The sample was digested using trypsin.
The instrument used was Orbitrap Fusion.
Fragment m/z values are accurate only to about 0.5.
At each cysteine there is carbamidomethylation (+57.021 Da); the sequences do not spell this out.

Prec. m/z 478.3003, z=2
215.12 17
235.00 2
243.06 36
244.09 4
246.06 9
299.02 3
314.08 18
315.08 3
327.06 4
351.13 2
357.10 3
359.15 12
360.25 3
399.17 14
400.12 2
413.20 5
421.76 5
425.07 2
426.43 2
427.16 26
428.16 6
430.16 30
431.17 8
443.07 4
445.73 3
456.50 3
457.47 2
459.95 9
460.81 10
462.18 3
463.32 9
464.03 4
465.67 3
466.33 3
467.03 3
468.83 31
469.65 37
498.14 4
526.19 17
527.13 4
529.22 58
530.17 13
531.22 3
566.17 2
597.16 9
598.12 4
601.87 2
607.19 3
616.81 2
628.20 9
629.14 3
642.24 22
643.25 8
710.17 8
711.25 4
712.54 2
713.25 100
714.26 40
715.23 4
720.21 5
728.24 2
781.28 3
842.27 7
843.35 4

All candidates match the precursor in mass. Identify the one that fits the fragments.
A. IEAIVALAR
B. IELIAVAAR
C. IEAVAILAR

Chosen: A (IEAIVALAR).

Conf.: firm, 99%
Ion assignments: {"a2": 215.12, "b2": 243.06, "y2": 246.06, "b3": 314.08, "y3": 359.15, "y3 M+1": 360.25, "a4": 399.17, "b4": 427.16, "b4 M+1": 428.16, "y4": 430.16, "y4 M+1": 431.17, "precursor-H2O^2+": 469.65, "b5": 526.19, "b5 M+1": 527.13, "y5": 529.22, "y5 M+1": 530.17, "b6": 597.16, "b6 M+1": 598.12, "y6": 642.24, "y6 M+1": 643.25, "y7": 713.25, "y7 M+1": 714.26, "b8": 781.28}